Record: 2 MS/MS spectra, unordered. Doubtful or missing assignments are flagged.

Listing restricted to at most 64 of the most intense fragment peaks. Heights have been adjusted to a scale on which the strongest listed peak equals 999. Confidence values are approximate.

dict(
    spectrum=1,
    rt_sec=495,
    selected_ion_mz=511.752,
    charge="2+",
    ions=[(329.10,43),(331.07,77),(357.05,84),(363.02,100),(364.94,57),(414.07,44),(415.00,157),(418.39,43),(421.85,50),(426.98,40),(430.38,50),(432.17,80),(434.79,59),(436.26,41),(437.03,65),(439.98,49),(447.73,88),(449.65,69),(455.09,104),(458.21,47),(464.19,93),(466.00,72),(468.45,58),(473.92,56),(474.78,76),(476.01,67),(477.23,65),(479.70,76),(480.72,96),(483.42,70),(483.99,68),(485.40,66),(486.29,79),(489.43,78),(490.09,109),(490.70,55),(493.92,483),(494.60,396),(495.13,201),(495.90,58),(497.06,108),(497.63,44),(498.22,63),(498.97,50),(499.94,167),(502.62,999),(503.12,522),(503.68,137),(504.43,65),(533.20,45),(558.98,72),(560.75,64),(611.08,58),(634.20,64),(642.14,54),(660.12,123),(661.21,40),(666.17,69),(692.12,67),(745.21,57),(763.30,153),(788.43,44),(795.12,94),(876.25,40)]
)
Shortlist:
* QVCVFDPSK 50%
* FSMPGDQIK 15%
More than one peptide fits the precursor and some of the fragments.
Neutral mass: 1021.489 Da
Fragment annotation, taking the likeliest candidate: 502.62 p-H2O++; 795.12 y7; 447.73 y8++

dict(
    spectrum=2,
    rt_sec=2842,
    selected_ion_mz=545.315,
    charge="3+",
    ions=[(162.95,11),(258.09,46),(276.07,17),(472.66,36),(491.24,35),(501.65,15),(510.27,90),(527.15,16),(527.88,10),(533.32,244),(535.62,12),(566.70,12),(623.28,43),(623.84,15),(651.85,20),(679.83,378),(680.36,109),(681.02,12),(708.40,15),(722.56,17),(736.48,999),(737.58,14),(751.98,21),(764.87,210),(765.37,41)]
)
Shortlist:
* LSLHRPALEDLLLGS 90%
Modified residues: none
Explained intensity: 75%
Backbone bonds with an ion: 4 of 14
Neutral mass: 1632.923 Da
Termini: one end was not made by the enzyme
Fragment annotation: 736.48 b13++; 679.83 b12++; 764.87 b14++; 510.27 b14+++; 258.09 y3-H2O; 623.28 b11++; 472.66 y13-H2O+++; 751.98 y14-H2O++

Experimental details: Sample species: Homo sapiens. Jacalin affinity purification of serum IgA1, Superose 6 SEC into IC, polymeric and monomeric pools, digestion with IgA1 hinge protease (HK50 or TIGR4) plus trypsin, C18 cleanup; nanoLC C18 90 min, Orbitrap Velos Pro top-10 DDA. Protease: trypsin. MS instrument: LTQ Orbitrap Velos. Fragment tolerance: 0.5 m/z.